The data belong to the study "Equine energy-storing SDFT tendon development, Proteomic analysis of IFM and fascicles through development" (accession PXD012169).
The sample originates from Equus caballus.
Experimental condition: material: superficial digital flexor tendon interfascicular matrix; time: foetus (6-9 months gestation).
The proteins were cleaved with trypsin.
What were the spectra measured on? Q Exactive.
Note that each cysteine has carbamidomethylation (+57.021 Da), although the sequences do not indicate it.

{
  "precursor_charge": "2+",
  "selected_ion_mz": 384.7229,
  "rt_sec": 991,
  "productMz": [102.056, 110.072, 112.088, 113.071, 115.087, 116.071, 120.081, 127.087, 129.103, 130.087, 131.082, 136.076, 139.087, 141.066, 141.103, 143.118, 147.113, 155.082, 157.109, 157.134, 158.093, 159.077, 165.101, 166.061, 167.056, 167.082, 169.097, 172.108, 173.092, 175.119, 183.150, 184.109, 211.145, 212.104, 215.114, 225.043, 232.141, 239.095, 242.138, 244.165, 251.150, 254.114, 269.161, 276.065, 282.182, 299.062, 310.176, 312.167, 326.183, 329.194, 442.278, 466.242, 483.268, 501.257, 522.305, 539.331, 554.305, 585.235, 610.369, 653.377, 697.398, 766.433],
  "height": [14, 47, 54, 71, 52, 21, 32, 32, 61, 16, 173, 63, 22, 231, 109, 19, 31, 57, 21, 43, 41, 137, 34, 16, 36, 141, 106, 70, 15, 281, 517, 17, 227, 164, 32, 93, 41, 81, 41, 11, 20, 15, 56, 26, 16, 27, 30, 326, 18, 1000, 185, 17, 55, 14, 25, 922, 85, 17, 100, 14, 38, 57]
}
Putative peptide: ASAPLPGR [99%]
Molecular formula: C33H57N11O10
Monoisotopic mass: 767.4290 Da
Precursor error: +2.9 ppm
Cleavages seen: 7 of 7
Protein's organism: Equus caballus
Neutral mass: 767.431 Da
Stretches of unproven order: none
Ion assignments: 112.088 Imm-R-NH3, 127.087 PG-CO internal, 131.082 a2, 141.066 b2-H2O, 141.103 AP-CO internal, 155.082 PG internal, 157.109 y1-H2O, 158.093 y1-NH3, 159.077 b2, 169.097 AP internal, 175.119 y1, 183.150 PL-CO internal, 211.145 PL internal, 212.104 b3-H2O, 215.114 y2-NH3, 232.141 y2, 282.182 APL internal, 312.167 y3-NH3, 329.194 y3, 442.278 y4, 522.305 y5-NH3, 539.331 y5, 610.369 y6, 697.398 y7